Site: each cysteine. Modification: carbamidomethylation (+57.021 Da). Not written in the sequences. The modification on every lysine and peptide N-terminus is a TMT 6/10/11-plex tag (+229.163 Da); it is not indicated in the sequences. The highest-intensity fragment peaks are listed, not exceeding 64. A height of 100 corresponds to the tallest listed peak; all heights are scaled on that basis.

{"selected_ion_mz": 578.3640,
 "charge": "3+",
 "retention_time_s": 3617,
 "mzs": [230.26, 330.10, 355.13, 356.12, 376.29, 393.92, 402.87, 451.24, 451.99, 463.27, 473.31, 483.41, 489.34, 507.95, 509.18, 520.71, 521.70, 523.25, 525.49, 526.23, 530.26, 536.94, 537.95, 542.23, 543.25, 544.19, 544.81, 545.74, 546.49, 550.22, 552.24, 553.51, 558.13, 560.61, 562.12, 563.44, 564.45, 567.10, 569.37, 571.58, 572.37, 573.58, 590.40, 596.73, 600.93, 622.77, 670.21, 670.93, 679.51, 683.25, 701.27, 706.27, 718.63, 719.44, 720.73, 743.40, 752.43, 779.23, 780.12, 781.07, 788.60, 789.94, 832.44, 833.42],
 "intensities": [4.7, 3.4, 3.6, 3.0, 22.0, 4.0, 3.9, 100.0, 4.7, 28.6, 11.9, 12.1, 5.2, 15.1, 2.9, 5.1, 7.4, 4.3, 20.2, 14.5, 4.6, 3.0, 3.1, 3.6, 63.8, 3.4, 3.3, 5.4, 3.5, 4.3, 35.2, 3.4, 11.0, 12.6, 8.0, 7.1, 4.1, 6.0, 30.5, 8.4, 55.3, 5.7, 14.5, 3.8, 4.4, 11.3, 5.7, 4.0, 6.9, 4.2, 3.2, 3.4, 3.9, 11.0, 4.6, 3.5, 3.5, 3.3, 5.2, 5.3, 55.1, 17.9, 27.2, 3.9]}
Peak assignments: 376.29 [y1 +K], 489.34 [y2 +L], 590.40 [y3 +T], 719.44 [y4 +E], 832.44 [y5 +I], 451.24 [b4^2], 507.95 [b5^2 +I], 622.77 [b7^2 +ET], 833.42 [y5 13C]
Match: KAQDIETLK, 99%
Modifications: only the fixed ones; Molecular formula: C69[13C]12H140N15[15N]3O22; Error: -0.1 ppm; Explained intensity: 27%; Cleavages seen: 5 of 8; Protein: Transcription elongation factor SPT6 (Supt6h, Q62383); Position in protein: 829-837; Protein's organism: Mus musculus; Measured neutral mass: 1732.070 Da; Order not shown by the fragments: K1-D4

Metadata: The sample was sourced from Mus musculus. The proteins underwent trypsin digestion. Fragmentation = CID. Fragment tolerance: 0.5 m/z.